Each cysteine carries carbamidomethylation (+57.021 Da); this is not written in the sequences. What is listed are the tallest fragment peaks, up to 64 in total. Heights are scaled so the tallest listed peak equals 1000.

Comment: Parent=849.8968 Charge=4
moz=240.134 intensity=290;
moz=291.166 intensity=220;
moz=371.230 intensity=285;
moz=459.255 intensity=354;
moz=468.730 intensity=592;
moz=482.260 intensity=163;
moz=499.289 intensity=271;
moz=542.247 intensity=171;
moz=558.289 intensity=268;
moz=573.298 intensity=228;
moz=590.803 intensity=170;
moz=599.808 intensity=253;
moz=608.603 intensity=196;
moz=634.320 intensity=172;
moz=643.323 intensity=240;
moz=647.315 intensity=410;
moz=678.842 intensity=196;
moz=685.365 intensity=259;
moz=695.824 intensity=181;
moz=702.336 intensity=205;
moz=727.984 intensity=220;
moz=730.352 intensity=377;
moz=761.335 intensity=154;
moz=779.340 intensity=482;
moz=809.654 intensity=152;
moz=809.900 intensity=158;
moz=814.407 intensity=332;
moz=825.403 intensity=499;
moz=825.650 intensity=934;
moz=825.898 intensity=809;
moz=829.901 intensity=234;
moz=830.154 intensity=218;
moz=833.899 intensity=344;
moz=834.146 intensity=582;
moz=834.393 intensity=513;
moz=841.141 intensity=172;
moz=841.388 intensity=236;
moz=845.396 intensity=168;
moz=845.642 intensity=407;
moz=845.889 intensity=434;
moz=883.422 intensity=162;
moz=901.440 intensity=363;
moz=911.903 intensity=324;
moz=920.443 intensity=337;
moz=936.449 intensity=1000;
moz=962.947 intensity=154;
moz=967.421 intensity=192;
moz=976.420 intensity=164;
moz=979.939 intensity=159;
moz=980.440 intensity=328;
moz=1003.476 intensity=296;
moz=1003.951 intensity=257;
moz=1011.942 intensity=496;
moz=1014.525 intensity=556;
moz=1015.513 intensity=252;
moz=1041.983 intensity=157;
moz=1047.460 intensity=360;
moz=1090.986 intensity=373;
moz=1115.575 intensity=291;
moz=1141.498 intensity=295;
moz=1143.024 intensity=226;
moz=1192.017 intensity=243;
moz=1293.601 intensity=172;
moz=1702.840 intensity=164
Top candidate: KEIQWESLTTSAAEGAHPS(ph)PLM(ox)PHENPASGK
Assignment confidence: secure, 99%
Runners-up: -
Chemical formula: C143H223N40O52PS; Calculated mass: 3395.5493 Da; Backbone bonds with an ion: 20 of 30; Protein: G-protein coupled receptor 143 (GPR143, P51810); Protein positions: 325-355; Residues whose order the peaks leave open: K1-I3, T10-S11, G15-A16, P18-S19, P20-L21, P23-H24, P27-A28, S29-K31
Fragment ions:
- 240.134: b2-H2O
- 291.166: y3
- 371.230: b3
- 459.255: y5
- 468.730: y9 2+
- 482.260: b4-NH3
- 499.289: b4
- 542.247: y10 2+
- 558.289: b9 2+
- 573.298: y6
- 599.808: b10-H2O 2+
- 643.323: b11-H2O 2+
- 647.315: y12 2+
- 678.842: b12-H2O 2+
- 685.365: b5
- 702.336: y7
- 730.352: y14-H3PO4 2+
- 761.335: y22 3+
- 779.340: y14 2+
- 814.407: b6
- 825.403: precursor-H3PO4 4+
- 825.650: precursor-H3PO4 4+ isotope
- 825.898: precursor-H3PO4 4+ 2nd isotope
- 833.899: precursor-CH4SO 4+
- 834.146: precursor-CH4SO 4+ isotope
- 834.393: y16-H3PO4 2+
- 845.396: precursor-H2O 4+
- 845.642: precursor-NH3 4+
- 845.889: precursor-NH3 4+ isotope
- 901.440: b7
- 911.903: y17 2+
- 920.443: b17 2+
- 936.449: y9
- 962.947: y19-H3PO4 2+
- 967.421: y18-H2O 2+
- 976.420: y18 2+
- 979.939: y19-CH4SO 2+
- 980.440: y19-CH4SO 2+ isotope
- 1003.476: b19-H3PO4 2+
- 1011.942: y19 2+
- 1014.525: b8
- 1015.513: b8 isotope
- 1041.983: y21-H3PO4 2+
- 1047.460: y20 2+
- 1115.575: b9
- 1141.498: y22 2+
- 1143.024: y23-H3PO4 2+
- 1192.017: y23 2+
- 1702.840: b16

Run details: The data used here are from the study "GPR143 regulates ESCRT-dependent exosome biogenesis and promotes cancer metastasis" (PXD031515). The biological source of the sample is Homo sapiens. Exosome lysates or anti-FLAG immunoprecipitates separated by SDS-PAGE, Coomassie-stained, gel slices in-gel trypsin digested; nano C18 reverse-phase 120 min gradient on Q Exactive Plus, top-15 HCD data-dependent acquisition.